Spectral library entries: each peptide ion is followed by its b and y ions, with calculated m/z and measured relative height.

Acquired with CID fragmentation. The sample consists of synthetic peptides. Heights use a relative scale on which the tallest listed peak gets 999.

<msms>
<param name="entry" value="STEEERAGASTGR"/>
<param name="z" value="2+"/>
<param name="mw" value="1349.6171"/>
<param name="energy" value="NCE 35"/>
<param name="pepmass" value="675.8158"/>
<peak_list>
  <pt x="232.140" int="92" label="y2"/>
  <pt x="310.162" int="53" label="y7^2+"/>
  <pt x="318.130" int="40" label="b3"/>
  <pt x="333.188" int="111" label="y3"/>
  <pt x="388.212" int="579" label="y8^2+"/>
  <pt x="420.220" int="196" label="y4"/>
  <pt x="430.691" int="129" label="b8^2+"/>
  <pt x="452.733" int="999" label="y9^2+"/>
  <pt x="491.257" int="167" label="y5"/>
  <pt x="509.725" int="26" label="b10^2+"/>
  <pt x="517.255" int="489" label="y10^2+"/>
  <pt x="548.279" int="599" label="y6"/>
  <pt x="560.249" int="101" label="b11^2+"/>
  <pt x="576.215" int="198" label="b5"/>
  <pt x="619.316" int="751" label="y7"/>
  <pt x="632.300" int="255" label="y12^2+"/>
  <pt x="732.316" int="229" label="b6"/>
  <pt x="803.353" int="63" label="b7"/>
  <pt x="860.374" int="128" label="b8"/>
  <pt x="904.460" int="25" label="y9"/>
  <pt x="931.412" int="152" label="b9"/>
  <pt x="1018.444" int="96" label="b10"/>
  <pt x="1119.491" int="126" label="b11"/>
  <pt x="1176.513" int="300" label="b12"/>
</peak_list>
</msms>

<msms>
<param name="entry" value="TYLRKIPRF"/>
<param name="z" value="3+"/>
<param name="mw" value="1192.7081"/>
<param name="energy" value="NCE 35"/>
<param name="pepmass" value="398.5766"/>
<peak_list>
  <pt x="166.086" int="8" label="y1"/>
  <pt x="210.124" int="39" label="y3^2+"/>
  <pt x="265.118" int="95" label="b2"/>
  <pt x="266.666" int="32" label="y4^2+"/>
  <pt x="267.655" int="10" label="b4^2+"/>
  <pt x="322.187" int="17" label="y2"/>
  <pt x="330.713" int="7" label="y5^2+"/>
  <pt x="331.703" int="23" label="b5^2+"/>
  <pt x="378.202" int="13" label="b3"/>
  <pt x="388.245" int="498" label="b6^2+"/>
  <pt x="408.764" int="35" label="y6^2+"/>
  <pt x="419.240" int="594" label="y3"/>
  <pt x="436.771" int="2" label="b7^2+"/>
  <pt x="465.306" int="999" label="y7^2+"/>
  <pt x="514.822" int="11" label="b8^2+"/>
  <pt x="532.324" int="46" label="y4"/>
  <pt x="534.303" int="8" label="b4"/>
  <pt x="546.837" int="304" label="y8^2+"/>
  <pt x="660.419" int="8" label="y5"/>
  <pt x="662.398" int="70" label="b5"/>
  <pt x="775.482" int="11" label="b6"/>
  <pt x="872.535" int="1" label="b7"/>
</peak_list>
</msms>

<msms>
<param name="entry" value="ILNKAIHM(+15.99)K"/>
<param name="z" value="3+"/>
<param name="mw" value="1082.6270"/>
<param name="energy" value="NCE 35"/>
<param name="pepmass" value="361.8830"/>
<peak_list>
  <pt x="147.113" int="59" label="y1"/>
  <pt x="216.107" int="101" label="y3^2+"/>
  <pt x="227.175" int="173" label="b2"/>
  <pt x="272.649" int="38" label="y4^2+"/>
  <pt x="294.148" int="84" label="y2"/>
  <pt x="308.168" int="45" label="y5^2+"/>
  <pt x="327.221" int="81" label="b6^2+"/>
  <pt x="341.218" int="334" label="b3"/>
  <pt x="372.215" int="62" label="y6^2+"/>
  <pt x="429.237" int="999" label="y7^2+"/>
  <pt x="431.207" int="299" label="y3"/>
  <pt x="469.268" int="220" label="b8^2+"/>
  <pt x="469.313" int="220" label="b4"/>
  <pt x="485.779" int="809" label="y8^2+"/>
  <pt x="540.350" int="59" label="b5"/>
  <pt x="544.291" int="88" label="y4"/>
  <pt x="615.328" int="32" label="y5"/>
  <pt x="653.434" int="39" label="b6"/>
</peak_list>
</msms>

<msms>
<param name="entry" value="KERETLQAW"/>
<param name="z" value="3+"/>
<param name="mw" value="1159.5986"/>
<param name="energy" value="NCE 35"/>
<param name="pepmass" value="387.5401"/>
<peak_list>
  <pt x="205.097" int="215" label="y1"/>
  <pt x="258.145" int="13" label="b2"/>
  <pt x="272.148" int="1" label="b4^2+"/>
  <pt x="276.134" int="70" label="y2"/>
  <pt x="322.672" int="1" label="b5^2+"/>
  <pt x="379.214" int="20" label="b6^2+"/>
  <pt x="404.193" int="2" label="y3"/>
  <pt x="414.246" int="2" label="b3"/>
  <pt x="443.243" int="243" label="b7^2+"/>
  <pt x="452.238" int="1" label="y7^2+"/>
  <pt x="478.762" int="999" label="b8^2+"/>
  <pt x="516.759" int="32" label="y8^2+"/>
  <pt x="517.277" int="3" label="y4"/>
  <pt x="543.289" int="1" label="b4"/>
  <pt x="618.325" int="1" label="y5"/>
  <pt x="644.336" int="1" label="b5"/>
  <pt x="747.367" int="1" label="y6"/>
  <pt x="757.420" int="1" label="b6"/>
</peak_list>
</msms>

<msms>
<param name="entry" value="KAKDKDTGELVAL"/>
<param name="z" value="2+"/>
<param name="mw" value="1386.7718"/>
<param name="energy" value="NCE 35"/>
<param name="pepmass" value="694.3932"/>
<peak_list>
  <pt x="200.139" int="1" label="b2"/>
  <pt x="203.139" int="4" label="y2"/>
  <pt x="302.207" int="6" label="y3"/>
  <pt x="328.234" int="17" label="b3"/>
  <pt x="394.219" int="1" label="b7^2+"/>
  <pt x="415.292" int="8" label="y4"/>
  <pt x="443.261" int="33" label="b4"/>
  <pt x="473.266" int="1" label="y9^2+"/>
  <pt x="487.251" int="23" label="b9^2+"/>
  <pt x="530.780" int="1" label="y10^2+"/>
  <pt x="543.793" int="110" label="b10^2+"/>
  <pt x="544.334" int="110" label="y5"/>
  <pt x="571.356" int="73" label="b5"/>
  <pt x="593.327" int="999" label="b11^2+"/>
  <pt x="594.827" int="45" label="y11^2+"/>
  <pt x="601.356" int="2" label="y6"/>
  <pt x="628.846" int="860" label="b12^2+"/>
  <pt x="630.346" int="61" label="y12^2+"/>
  <pt x="686.383" int="58" label="b6"/>
  <pt x="702.403" int="4" label="y7"/>
  <pt x="787.431" int="21" label="b7"/>
  <pt x="817.430" int="5" label="y8"/>
  <pt x="844.452" int="7" label="b8"/>
  <pt x="945.525" int="46" label="y9"/>
  <pt x="973.495" int="55" label="b9"/>
  <pt x="1060.552" int="27" label="y10"/>
  <pt x="1086.579" int="63" label="b10"/>
  <pt x="1185.647" int="30" label="b11"/>
  <pt x="1188.647" int="12" label="y11"/>
  <pt x="1256.684" int="2" label="b12"/>
  <pt x="1259.684" int="14" label="y12"/>
</peak_list>
</msms>

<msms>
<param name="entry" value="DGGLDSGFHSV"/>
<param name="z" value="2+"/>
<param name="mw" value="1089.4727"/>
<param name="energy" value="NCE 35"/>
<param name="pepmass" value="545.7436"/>
<peak_list>
  <pt x="173.056" int="52" label="b2"/>
  <pt x="205.118" int="24" label="y2"/>
  <pt x="230.077" int="329" label="b3"/>
  <pt x="273.637" int="1" label="y5^2+"/>
  <pt x="317.153" int="3" label="y6^2+"/>
  <pt x="342.177" int="179" label="y3"/>
  <pt x="343.161" int="285" label="b4"/>
  <pt x="374.667" int="4" label="y7^2+"/>
  <pt x="431.209" int="46" label="y8^2+"/>
  <pt x="443.688" int="12" label="b9^2+"/>
  <pt x="458.188" int="218" label="b5"/>
  <pt x="459.719" int="90" label="y9^2+"/>
  <pt x="487.204" int="140" label="b10^2+"/>
  <pt x="488.230" int="47" label="y10^2+"/>
  <pt x="489.246" int="89" label="y4"/>
  <pt x="545.220" int="1" label="b6"/>
  <pt x="546.267" int="11" label="y5"/>
  <pt x="602.242" int="38" label="b7"/>
  <pt x="633.299" int="495" label="y6"/>
  <pt x="748.326" int="999" label="y7"/>
  <pt x="749.310" int="506" label="b8"/>
  <pt x="861.410" int="110" label="y8"/>
  <pt x="886.369" int="57" label="b9"/>
  <pt x="918.432" int="54" label="y9"/>
  <pt x="973.401" int="18" label="b10"/>
  <pt x="975.453" int="3" label="y10"/>
</peak_list>
</msms>

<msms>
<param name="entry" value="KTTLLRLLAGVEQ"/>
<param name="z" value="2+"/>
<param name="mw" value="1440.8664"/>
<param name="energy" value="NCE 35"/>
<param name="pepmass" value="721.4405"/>
<peak_list>
  <pt x="230.150" int="18" label="b2"/>
  <pt x="276.119" int="149" label="y2"/>
  <pt x="331.198" int="6" label="b3"/>
  <pt x="357.237" int="122" label="b6^2+"/>
  <pt x="375.187" int="25" label="y3"/>
  <pt x="413.779" int="3" label="b7^2+"/>
  <pt x="432.209" int="151" label="y4"/>
  <pt x="443.261" int="6" label="y8^2+"/>
  <pt x="444.282" int="22" label="b4"/>
  <pt x="499.803" int="4" label="y9^2+"/>
  <pt x="503.246" int="272" label="y5"/>
  <pt x="505.840" int="81" label="b9^2+"/>
  <pt x="534.350" int="67" label="b10^2+"/>
  <pt x="556.345" int="9" label="y10^2+"/>
  <pt x="557.366" int="61" label="b5"/>
  <pt x="583.885" int="580" label="b11^2+"/>
  <pt x="606.869" int="6" label="y11^2+"/>
  <pt x="616.330" int="85" label="y6"/>
  <pt x="648.406" int="999" label="b12^2+"/>
  <pt x="657.393" int="69" label="y12^2+"/>
  <pt x="713.467" int="69" label="b6"/>
  <pt x="729.414" int="45" label="y7"/>
  <pt x="826.551" int="168" label="b7"/>
  <pt x="885.515" int="206" label="y8"/>
  <pt x="939.635" int="988" label="b8"/>
  <pt x="998.599" int="180" label="y9"/>
  <pt x="1010.672" int="961" label="b9"/>
  <pt x="1067.693" int="149" label="b10"/>
  <pt x="1111.683" int="82" label="y10"/>
  <pt x="1166.762" int="892" label="b11"/>
  <pt x="1212.731" int="238" label="y11"/>
  <pt x="1295.805" int="406" label="b12"/>
  <pt x="1313.779" int="266" label="y12"/>
</peak_list>
</msms>

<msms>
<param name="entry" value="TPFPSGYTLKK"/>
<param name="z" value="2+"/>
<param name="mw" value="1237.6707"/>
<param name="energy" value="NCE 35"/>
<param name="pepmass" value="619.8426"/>
<peak_list>
  <pt x="199.108" int="35" label="b2"/>
  <pt x="275.208" int="16" label="y2"/>
  <pt x="346.176" int="180" label="b3"/>
  <pt x="355.216" int="3" label="y6^2+"/>
  <pt x="388.292" int="17" label="y3"/>
  <pt x="398.732" int="16" label="y7^2+"/>
  <pt x="443.229" int="8" label="b4"/>
  <pt x="447.258" int="124" label="y8^2+"/>
  <pt x="489.340" int="18" label="y4"/>
  <pt x="520.792" int="999" label="y9^2+"/>
  <pt x="530.261" int="8" label="b5"/>
  <pt x="546.790" int="12" label="b10^2+"/>
  <pt x="569.319" int="180" label="y10^2+"/>
  <pt x="587.282" int="12" label="b6"/>
  <pt x="652.403" int="14" label="y5"/>
  <pt x="709.424" int="31" label="y6"/>
  <pt x="750.346" int="10" label="b7"/>
  <pt x="796.456" int="99" label="y7"/>
  <pt x="851.393" int="13" label="b8"/>
  <pt x="893.509" int="737" label="y8"/>
  <pt x="964.477" int="51" label="b9"/>
  <pt x="1040.578" int="161" label="y9"/>
  <pt x="1092.572" int="103" label="b10"/>
  <pt x="1137.630" int="4" label="y10"/>
</peak_list>
</msms>

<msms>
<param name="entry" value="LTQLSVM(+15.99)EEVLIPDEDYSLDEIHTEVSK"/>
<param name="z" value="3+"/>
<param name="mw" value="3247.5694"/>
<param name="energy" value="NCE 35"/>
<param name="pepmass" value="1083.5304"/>
<peak_list>
  <pt x="333.213" int="3" label="y3"/>
  <pt x="343.198" int="10" label="b3"/>
  <pt x="407.227" int="4" label="y7^2+"/>
  <pt x="456.282" int="20" label="b4"/>
  <pt x="462.256" int="9" label="y4"/>
  <pt x="471.748" int="3" label="y8^2+"/>
  <pt x="529.262" int="25" label="y9^2+"/>
  <pt x="543.314" int="15" label="b5"/>
  <pt x="563.304" int="14" label="y5"/>
  <pt x="585.804" int="7" label="y10^2+"/>
  <pt x="629.320" int="14" label="y11^2+"/>
  <pt x="642.382" int="14" label="b6"/>
  <pt x="700.362" int="32" label="y6"/>
  <pt x="710.851" int="15" label="y12^2+"/>
  <pt x="789.417" int="14" label="b7"/>
  <pt x="813.446" int="23" label="y7"/>
  <pt x="832.886" int="24" label="y14^2+"/>
  <pt x="890.400" int="10" label="y15^2+"/>
  <pt x="918.460" int="54" label="b8"/>
  <pt x="938.926" int="999" label="y16^2+"/>
  <pt x="942.489" int="40" label="y8"/>
  <pt x="1047.503" int="72" label="b9"/>
  <pt x="1052.010" int="312" label="y18^2+"/>
  <pt x="1057.516" int="63" label="y9"/>
  <pt x="1146.571" int="51" label="b10"/>
  <pt x="1166.066" int="18" label="y20^2+"/>
  <pt x="1170.600" int="20" label="y10"/>
  <pt x="1257.632" int="31" label="y11"/>
  <pt x="1259.655" int="82" label="b11"/>
  <pt x="1343.644" int="12" label="b23^2+"/>
  <pt x="1372.739" int="131" label="b12"/>
  <pt x="1394.168" int="8" label="b24^2+"/>
  <pt x="1397.155" int="79" label="y24^2+"/>
  <pt x="1420.695" int="31" label="y12"/>
  <pt x="1469.792" int="8" label="b13"/>
  <pt x="1508.223" int="20" label="b26^2+"/>
  <pt x="1535.722" int="8" label="y13"/>
  <pt x="1551.739" int="12" label="b27^2+"/>
  <pt x="1568.250" int="10" label="y27^2+"/>
  <pt x="1584.819" int="5" label="b14"/>
  <pt x="1664.765" int="11" label="y14"/>
  <pt x="1713.862" int="8" label="b15"/>
  <pt x="1876.845" int="56" label="y16"/>
  <pt x="1989.929" int="4" label="y17"/>
  <pt x="1991.952" int="7" label="b17"/>
</peak_list>
</msms>

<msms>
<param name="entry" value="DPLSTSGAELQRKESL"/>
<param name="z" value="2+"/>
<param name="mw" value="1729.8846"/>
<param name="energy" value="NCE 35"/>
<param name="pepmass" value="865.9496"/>
<peak_list>
  <pt x="326.171" int="12" label="b3"/>
  <pt x="348.177" int="1" label="y3"/>
  <pt x="413.203" int="11" label="b4"/>
  <pt x="476.271" int="11" label="y4"/>
  <pt x="514.251" int="3" label="b5"/>
  <pt x="537.301" int="1" label="y9^2+"/>
  <pt x="565.812" int="7" label="y10^2+"/>
  <pt x="601.283" int="6" label="b6"/>
  <pt x="609.328" int="7" label="y11^2+"/>
  <pt x="628.318" int="5" label="b12^2+"/>
  <pt x="632.373" int="33" label="y5"/>
  <pt x="658.304" int="4" label="b7"/>
  <pt x="659.852" int="19" label="y12^2+"/>
  <pt x="692.365" int="12" label="b13^2+"/>
  <pt x="703.368" int="86" label="y13^2+"/>
  <pt x="729.341" int="16" label="b8"/>
  <pt x="756.886" int="110" label="b14^2+"/>
  <pt x="760.431" int="74" label="y6"/>
  <pt x="800.402" int="52" label="b15^2+"/>
  <pt x="808.436" int="999" label="y15^2+"/>
  <pt x="858.384" int="10" label="b9"/>
  <pt x="873.515" int="43" label="y7"/>
  <pt x="971.468" int="20" label="b10"/>
  <pt x="1002.558" int="35" label="y8"/>
  <pt x="1073.595" int="19" label="y9"/>
  <pt x="1099.527" int="8" label="b11"/>
  <pt x="1130.616" int="56" label="y10"/>
  <pt x="1217.648" int="48" label="y11"/>
  <pt x="1255.628" int="14" label="b12"/>
  <pt x="1318.696" int="31" label="y12"/>
  <pt x="1383.723" int="6" label="b13"/>
  <pt x="1405.728" int="41" label="y13"/>
  <pt x="1512.765" int="1" label="b14"/>
  <pt x="1518.812" int="3" label="y14"/>
</peak_list>
</msms>

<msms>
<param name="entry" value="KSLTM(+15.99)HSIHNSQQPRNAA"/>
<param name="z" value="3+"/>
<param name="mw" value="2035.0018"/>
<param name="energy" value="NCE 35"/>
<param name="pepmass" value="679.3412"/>
<peak_list>
  <pt x="215.637" int="2" label="b4^2+"/>
  <pt x="216.122" int="7" label="y4^2+"/>
  <pt x="216.134" int="7" label="b2"/>
  <pt x="264.648" int="1" label="y5^2+"/>
  <pt x="275.135" int="2" label="y3"/>
  <pt x="289.154" int="6" label="b5^2+"/>
  <pt x="329.218" int="24" label="b3"/>
  <pt x="357.684" int="15" label="b6^2+"/>
  <pt x="392.707" int="18" label="y7^2+"/>
  <pt x="401.200" int="13" label="b7^2+"/>
  <pt x="430.266" int="12" label="b4"/>
  <pt x="431.236" int="18" label="y4"/>
  <pt x="436.223" int="8" label="y8^2+"/>
  <pt x="457.742" int="25" label="b8^2+"/>
  <pt x="493.244" int="21" label="y9^2+"/>
  <pt x="526.271" int="130" label="b9^2+"/>
  <pt x="528.289" int="325" label="y5"/>
  <pt x="561.774" int="159" label="y10^2+"/>
  <pt x="583.293" int="232" label="b10^2+"/>
  <pt x="618.316" int="106" label="y11^2+"/>
  <pt x="626.809" int="138" label="b11^2+"/>
  <pt x="656.347" int="192" label="y6"/>
  <pt x="661.832" int="346" label="y12^2+"/>
  <pt x="690.838" int="36" label="b12^2+"/>
  <pt x="714.360" int="37" label="b6"/>
  <pt x="730.361" int="81" label="y13^2+"/>
  <pt x="754.867" int="154" label="b13^2+"/>
  <pt x="784.406" int="98" label="y7"/>
  <pt x="801.392" int="254" label="b7"/>
  <pt x="803.394" int="33" label="b14^2+"/>
  <pt x="803.879" int="56" label="y14^2+"/>
  <pt x="854.403" int="147" label="y15^2+"/>
  <pt x="871.438" int="222" label="y8"/>
  <pt x="881.444" int="29" label="b15^2+"/>
  <pt x="910.945" int="317" label="y16^2+"/>
  <pt x="914.476" int="153" label="b8"/>
  <pt x="954.461" int="999" label="y17^2+"/>
  <pt x="973.984" int="87" label="b17^2+"/>
  <pt x="985.481" int="189" label="y9"/>
  <pt x="1051.535" int="18" label="b9"/>
  <pt x="1122.540" int="43" label="y10"/>
  <pt x="1165.578" int="2" label="b10"/>
  <pt x="1235.624" int="10" label="y11"/>
  <pt x="1252.610" int="3" label="b11"/>
  <pt x="1322.656" int="9" label="y12"/>
  <pt x="1380.669" int="7" label="b12"/>
  <pt x="1459.715" int="3" label="y13"/>
</peak_list>
</msms>

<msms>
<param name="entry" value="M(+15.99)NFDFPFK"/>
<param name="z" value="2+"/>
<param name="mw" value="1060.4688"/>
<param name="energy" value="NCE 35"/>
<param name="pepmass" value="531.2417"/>
<peak_list>
  <pt x="262.086" int="337" label="b2"/>
  <pt x="294.181" int="132" label="y2"/>
  <pt x="327.168" int="10" label="y5^2+"/>
  <pt x="391.234" int="999" label="y3"/>
  <pt x="400.703" int="7" label="y6^2+"/>
  <pt x="409.154" int="359" label="b3"/>
  <pt x="457.724" int="5" label="y7^2+"/>
  <pt x="524.181" int="351" label="b4"/>
  <pt x="538.302" int="458" label="y4"/>
  <pt x="653.329" int="717" label="y5"/>
  <pt x="671.249" int="337" label="b5"/>
  <pt x="768.302" int="39" label="b6"/>
  <pt x="800.398" int="804" label="y6"/>
  <pt x="914.441" int="153" label="y7"/>
  <pt x="915.371" int="187" label="b7"/>
</peak_list>
</msms>

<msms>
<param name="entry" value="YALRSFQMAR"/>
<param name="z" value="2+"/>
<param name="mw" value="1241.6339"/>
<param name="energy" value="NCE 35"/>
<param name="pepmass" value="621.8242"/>
<peak_list>
  <pt x="175.119" int="37" label="y1"/>
  <pt x="235.108" int="160" label="b2"/>
  <pt x="246.156" int="39" label="y2"/>
  <pt x="296.166" int="16" label="b5^2+"/>
  <pt x="326.665" int="10" label="y5^2+"/>
  <pt x="348.192" int="58" label="b3"/>
  <pt x="370.181" int="18" label="y6^2+"/>
  <pt x="377.197" int="122" label="y3"/>
  <pt x="448.232" int="266" label="y7^2+"/>
  <pt x="499.250" int="61" label="b8^2+"/>
  <pt x="504.293" int="288" label="b4"/>
  <pt x="505.255" int="302" label="y4"/>
  <pt x="534.768" int="89" label="b9^2+"/>
  <pt x="540.293" int="81" label="y9^2+"/>
  <pt x="591.325" int="303" label="b5"/>
  <pt x="652.324" int="195" label="y5"/>
  <pt x="738.393" int="116" label="b6"/>
  <pt x="739.356" int="999" label="y6"/>
  <pt x="866.452" int="312" label="b7"/>
  <pt x="895.457" int="53" label="y7"/>
  <pt x="997.492" int="377" label="b8"/>
  <pt x="1008.541" int="18" label="y8"/>
  <pt x="1068.530" int="670" label="b9"/>
  <pt x="1079.578" int="71" label="y9"/>
</peak_list>
</msms>

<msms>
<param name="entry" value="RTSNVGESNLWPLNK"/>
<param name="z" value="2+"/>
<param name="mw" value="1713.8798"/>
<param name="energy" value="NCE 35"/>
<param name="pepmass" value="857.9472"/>
<peak_list>
  <pt x="258.156" int="1" label="b2"/>
  <pt x="261.156" int="26" label="y2"/>
  <pt x="345.188" int="4" label="b3"/>
  <pt x="372.685" int="4" label="b7^2+"/>
  <pt x="374.240" int="12" label="y3"/>
  <pt x="416.201" int="4" label="b8^2+"/>
  <pt x="442.753" int="3" label="y7^2+"/>
  <pt x="459.231" int="13" label="b4"/>
  <pt x="471.293" int="361" label="y4"/>
  <pt x="473.223" int="5" label="b9^2+"/>
  <pt x="486.269" int="5" label="y8^2+"/>
  <pt x="558.299" int="27" label="b5"/>
  <pt x="579.301" int="7" label="y10^2+"/>
  <pt x="615.321" int="15" label="b6"/>
  <pt x="622.805" int="16" label="b11^2+"/>
  <pt x="657.372" int="68" label="y5"/>
  <pt x="671.331" int="36" label="b12^2+"/>
  <pt x="727.873" int="27" label="b13^2+"/>
  <pt x="729.373" int="11" label="y13^2+"/>
  <pt x="744.363" int="79" label="b7"/>
  <pt x="770.456" int="22" label="y6"/>
  <pt x="779.897" int="12" label="y14^2+"/>
  <pt x="784.894" int="35" label="b14^2+"/>
  <pt x="831.396" int="55" label="b8"/>
  <pt x="884.499" int="6" label="y7"/>
  <pt x="945.438" int="35" label="b9"/>
  <pt x="971.531" int="47" label="y8"/>
  <pt x="1058.522" int="162" label="b10"/>
  <pt x="1100.573" int="9" label="y9"/>
  <pt x="1157.595" int="20" label="y10"/>
  <pt x="1244.602" int="999" label="b11"/>
  <pt x="1256.663" int="11" label="y11"/>
  <pt x="1341.655" int="3" label="b12"/>
  <pt x="1370.706" int="1" label="y12"/>
  <pt x="1454.739" int="80" label="b13"/>
  <pt x="1457.738" int="3" label="y13"/>
  <pt x="1558.786" int="5" label="y14"/>
  <pt x="1568.782" int="34" label="b14"/>
</peak_list>
</msms>